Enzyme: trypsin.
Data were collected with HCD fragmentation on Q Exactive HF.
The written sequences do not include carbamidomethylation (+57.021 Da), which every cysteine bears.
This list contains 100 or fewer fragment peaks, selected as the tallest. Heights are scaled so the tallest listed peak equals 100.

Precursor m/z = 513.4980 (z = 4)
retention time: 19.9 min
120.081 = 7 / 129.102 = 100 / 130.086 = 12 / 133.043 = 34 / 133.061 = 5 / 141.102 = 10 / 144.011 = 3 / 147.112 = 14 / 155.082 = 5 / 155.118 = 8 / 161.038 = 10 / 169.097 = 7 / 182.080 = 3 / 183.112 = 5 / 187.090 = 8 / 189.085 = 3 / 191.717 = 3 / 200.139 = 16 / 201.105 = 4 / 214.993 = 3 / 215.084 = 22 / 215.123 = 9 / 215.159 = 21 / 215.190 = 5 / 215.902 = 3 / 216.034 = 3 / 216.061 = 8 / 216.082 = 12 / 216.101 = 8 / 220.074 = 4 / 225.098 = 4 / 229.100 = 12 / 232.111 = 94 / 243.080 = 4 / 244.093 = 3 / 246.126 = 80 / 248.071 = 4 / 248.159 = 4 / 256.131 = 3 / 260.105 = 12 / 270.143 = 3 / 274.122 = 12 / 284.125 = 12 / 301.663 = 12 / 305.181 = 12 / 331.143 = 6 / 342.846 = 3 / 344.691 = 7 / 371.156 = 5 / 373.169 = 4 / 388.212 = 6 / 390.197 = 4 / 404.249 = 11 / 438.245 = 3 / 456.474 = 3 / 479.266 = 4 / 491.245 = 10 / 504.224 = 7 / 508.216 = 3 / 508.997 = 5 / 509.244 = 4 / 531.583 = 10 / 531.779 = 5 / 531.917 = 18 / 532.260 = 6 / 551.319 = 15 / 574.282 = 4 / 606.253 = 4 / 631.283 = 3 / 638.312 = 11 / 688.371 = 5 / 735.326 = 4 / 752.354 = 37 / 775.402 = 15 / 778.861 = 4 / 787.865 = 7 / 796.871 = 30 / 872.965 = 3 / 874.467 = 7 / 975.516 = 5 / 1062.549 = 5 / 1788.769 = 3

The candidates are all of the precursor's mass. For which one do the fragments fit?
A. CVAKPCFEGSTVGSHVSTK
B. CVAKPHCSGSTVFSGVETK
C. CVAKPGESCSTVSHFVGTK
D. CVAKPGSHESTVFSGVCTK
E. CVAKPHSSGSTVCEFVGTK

CVAKPGESCSTVSHFVGTK, listed as C. Matches (b and y ions) = 7 for A, 7 for B, 18 for C, 7 for D and 10 for E.

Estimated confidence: almost certain, 99%
Assigned peaks: 129.102 y1-H2O; 232.111 a2; 133.043 a1; 796.871 y15(2+); 531.917 y15(3+) isotope; 551.319 y5; 775.402 y7; 147.112 y1; 305.181 y3; 130.086 y1-NH3; 284.125 internal-PGE; 260.105 b2; 404.249 y4; 531.583 y15(3+); 120.081 imm. F; 787.865 y15-H2O(2+); 874.467 y8; 344.691 y6(2+); 388.212 y7(2+); 331.143 b3; 688.371 y6; 508.997 prec-H2O(4+); 531.779 y10(2+); 1062.549 y10; 371.156 internal-PGES; 975.516 y9; 248.159 y2; 479.266 y9-H2O(2+); 574.282 y16(3+); 509.244 prec-NH3(4+)